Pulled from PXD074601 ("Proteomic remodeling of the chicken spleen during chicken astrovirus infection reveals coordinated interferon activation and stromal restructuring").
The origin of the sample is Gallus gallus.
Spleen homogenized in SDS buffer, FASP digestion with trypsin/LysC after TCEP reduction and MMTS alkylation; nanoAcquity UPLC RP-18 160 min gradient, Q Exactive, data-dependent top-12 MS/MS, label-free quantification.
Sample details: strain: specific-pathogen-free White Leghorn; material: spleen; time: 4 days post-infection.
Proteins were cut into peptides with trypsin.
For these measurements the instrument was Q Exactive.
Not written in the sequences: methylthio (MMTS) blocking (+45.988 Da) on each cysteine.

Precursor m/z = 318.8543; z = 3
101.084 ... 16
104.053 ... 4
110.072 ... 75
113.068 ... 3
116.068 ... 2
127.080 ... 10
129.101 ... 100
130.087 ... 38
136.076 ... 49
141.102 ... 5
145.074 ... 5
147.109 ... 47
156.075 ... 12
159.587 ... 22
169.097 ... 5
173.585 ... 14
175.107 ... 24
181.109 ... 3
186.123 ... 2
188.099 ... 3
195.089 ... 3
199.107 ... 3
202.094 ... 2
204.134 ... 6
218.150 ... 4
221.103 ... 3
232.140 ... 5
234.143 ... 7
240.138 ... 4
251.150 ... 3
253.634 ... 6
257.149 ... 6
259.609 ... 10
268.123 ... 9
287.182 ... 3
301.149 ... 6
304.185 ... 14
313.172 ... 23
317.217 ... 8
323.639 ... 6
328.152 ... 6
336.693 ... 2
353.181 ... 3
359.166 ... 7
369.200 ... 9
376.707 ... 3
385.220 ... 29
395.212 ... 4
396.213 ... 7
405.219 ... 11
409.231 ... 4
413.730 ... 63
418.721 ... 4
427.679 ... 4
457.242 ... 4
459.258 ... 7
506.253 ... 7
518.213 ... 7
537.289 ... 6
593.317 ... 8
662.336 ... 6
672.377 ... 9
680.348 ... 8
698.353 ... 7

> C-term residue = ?
That is lysine (K).

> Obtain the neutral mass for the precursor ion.
953.541 Da, calculated as (m/z − 1.00728) × 3.

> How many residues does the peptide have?
Peptide length = 10 residues.

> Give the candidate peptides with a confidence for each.
KGPGRPAGSK - secure

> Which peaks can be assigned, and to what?
234.143: y2, 459.258: y5, 672.377: y7, 336.693: y7²⁺, 385.220: y8²⁺, 257.149: y8³⁺, 413.730: y9²⁺, 186.123: b2, 129.101: y1-H2O, 130.087: y1-NH3, 376.707: y8-NH3²⁺, 405.219: y9-NH3²⁺, 169.097: b2-NH3, 240.138: b5-NH3²⁺, 396.213: b9-NH3²⁺